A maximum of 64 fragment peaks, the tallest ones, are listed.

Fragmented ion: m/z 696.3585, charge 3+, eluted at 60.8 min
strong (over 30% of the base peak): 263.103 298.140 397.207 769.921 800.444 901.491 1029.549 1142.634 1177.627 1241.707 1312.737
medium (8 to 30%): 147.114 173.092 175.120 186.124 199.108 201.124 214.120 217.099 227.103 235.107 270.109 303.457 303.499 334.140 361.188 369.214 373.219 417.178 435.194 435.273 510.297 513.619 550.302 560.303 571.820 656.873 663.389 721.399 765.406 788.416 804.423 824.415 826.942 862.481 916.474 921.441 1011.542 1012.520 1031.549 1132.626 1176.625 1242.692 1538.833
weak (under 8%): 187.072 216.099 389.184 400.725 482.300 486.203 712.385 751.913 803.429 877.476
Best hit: FDATNPEAVIQTHLDFLR (99%)
Intensity explained: 69% | Bond coverage: 15 of 17 | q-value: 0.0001 | Residues the ladder does not order: F1-D2, F16-L17
Marked peaks:
173.092: internal AT
175.120: y1
187.072: internal DA
199.108: internal PE-CO
216.099: internal TN
227.103: internal PE
235.107: a2
263.103: b2
298.140: internal PEA
334.140: b3
397.207: internal PEAV
400.725: y6^2+
417.178: b4-H2O
435.273: y3
510.297: internal PEAVI
550.302: y4
571.820: y9^2+
656.873: y11^2+
663.389: y5
712.385: y12-H2O^2+
721.399: y12^2+
769.921: y13^2+
800.444: y6
826.942: y14^2+
901.491: y7
1011.542: y8-H2O
1012.520: y8-NH3
1029.549: y8
1142.634: y9
1241.707: y10
1312.737: y11
1538.833: y13

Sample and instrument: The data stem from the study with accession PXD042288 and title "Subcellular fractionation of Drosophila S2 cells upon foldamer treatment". This one is from Drosophila melanogaster. The study examines how synthetic foldamers that mimic double-stranded DNA affect the chromatin-bound proteome, with a focus on interference with the origin recognition complex. Drosophila cells were grown with 10 µM foldamer or without foldamer for 48 h, then separated into subcellular fractions for proteomic comparison. The sample: material: cultured cells; medium: Schneider's Drosophila medium; time: 48 h. Cleaved with trypsin. Mass spectrometer Q Exactive HF, fragmentation HCD.